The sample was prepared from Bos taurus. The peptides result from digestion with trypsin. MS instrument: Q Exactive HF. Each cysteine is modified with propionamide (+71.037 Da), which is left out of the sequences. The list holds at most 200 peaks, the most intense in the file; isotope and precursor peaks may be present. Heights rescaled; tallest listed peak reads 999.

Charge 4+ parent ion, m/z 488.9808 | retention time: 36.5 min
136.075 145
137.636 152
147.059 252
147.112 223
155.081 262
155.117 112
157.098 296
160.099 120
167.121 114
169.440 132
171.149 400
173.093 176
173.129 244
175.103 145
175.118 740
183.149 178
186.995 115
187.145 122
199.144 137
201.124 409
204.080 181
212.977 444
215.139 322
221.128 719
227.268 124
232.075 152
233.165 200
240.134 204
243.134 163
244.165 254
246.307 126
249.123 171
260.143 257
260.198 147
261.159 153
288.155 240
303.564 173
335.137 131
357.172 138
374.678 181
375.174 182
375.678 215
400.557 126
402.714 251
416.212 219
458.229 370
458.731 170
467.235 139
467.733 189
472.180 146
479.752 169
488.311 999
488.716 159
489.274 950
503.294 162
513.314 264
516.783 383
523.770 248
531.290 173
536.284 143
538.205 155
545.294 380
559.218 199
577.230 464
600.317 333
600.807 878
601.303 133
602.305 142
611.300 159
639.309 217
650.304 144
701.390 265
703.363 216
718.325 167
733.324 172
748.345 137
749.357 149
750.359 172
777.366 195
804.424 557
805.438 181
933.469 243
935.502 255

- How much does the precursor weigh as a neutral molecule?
  Computed: 1951.894 Da. Method: (m/z − 1.00728) × 4.

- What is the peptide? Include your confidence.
  KMDDSVGCLETAEEAKR (99%)

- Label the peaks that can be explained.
  175.12: y1, 503.29: y4, 703.36: y6, 804.42: y7, 402.71: y7^2, 933.47: y8, 467.24: y8^2, 523.77: y9^2, 639.31: y11^2, 260.14: b2, 375.17: b3, 577.23: b5, 733.32: b7, 458.23: y8-H2O^2, 472.18: b4-H2O, 559.22: b5-H2O, 458.73: y8-H2O^2 isotope

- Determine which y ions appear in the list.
  y1, y4, y6, y7, y8, y9 and y11.